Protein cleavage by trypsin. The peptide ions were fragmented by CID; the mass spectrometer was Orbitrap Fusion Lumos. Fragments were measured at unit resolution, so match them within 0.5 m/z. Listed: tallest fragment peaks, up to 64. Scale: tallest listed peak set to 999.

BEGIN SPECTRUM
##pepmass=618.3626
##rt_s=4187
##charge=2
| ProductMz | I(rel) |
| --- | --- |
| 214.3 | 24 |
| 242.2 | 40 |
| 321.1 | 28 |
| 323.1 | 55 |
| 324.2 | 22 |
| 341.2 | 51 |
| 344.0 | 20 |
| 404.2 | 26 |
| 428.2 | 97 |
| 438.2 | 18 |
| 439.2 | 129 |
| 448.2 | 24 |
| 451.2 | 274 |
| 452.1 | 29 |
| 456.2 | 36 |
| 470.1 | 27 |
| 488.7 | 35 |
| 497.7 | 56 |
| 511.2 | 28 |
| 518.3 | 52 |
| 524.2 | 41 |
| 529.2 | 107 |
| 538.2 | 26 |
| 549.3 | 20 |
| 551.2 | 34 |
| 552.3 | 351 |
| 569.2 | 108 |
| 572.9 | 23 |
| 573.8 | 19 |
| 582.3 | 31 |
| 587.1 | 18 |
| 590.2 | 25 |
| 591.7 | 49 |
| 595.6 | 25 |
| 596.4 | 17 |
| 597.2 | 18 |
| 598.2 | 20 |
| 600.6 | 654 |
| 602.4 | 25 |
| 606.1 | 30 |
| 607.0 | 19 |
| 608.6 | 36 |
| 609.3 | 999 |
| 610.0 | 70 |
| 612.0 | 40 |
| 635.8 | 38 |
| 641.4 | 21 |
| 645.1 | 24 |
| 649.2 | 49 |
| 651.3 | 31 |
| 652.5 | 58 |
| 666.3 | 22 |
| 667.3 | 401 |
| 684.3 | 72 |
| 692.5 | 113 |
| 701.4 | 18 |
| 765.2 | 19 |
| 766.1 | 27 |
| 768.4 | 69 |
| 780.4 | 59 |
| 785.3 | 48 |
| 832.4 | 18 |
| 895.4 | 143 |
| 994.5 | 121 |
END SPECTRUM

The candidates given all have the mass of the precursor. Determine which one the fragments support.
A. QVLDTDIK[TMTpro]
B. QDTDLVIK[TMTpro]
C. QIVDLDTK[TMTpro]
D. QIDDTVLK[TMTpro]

QIVDLDTK[TMTpro] (C).

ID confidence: 0.99
Annotation:
ion	m/z
y1+	451.2
y2+	552.3
y3+	667.3
y4+	780.4
y5+	895.4
y5++	448.2
y6+	994.5
y6++	497.7
b2+	242.2
b3+	341.2
b4+	456.2
b5+	569.2
b6+	684.3
b7+	785.3
y3-H2O+	649.2
b3-H2O+	323.1
b4-NH3+	439.2
b5-H2O+	551.2
b6-H2O+	666.3
a4+	428.2
p-H2O++	609.3
y1+ 13C	452.1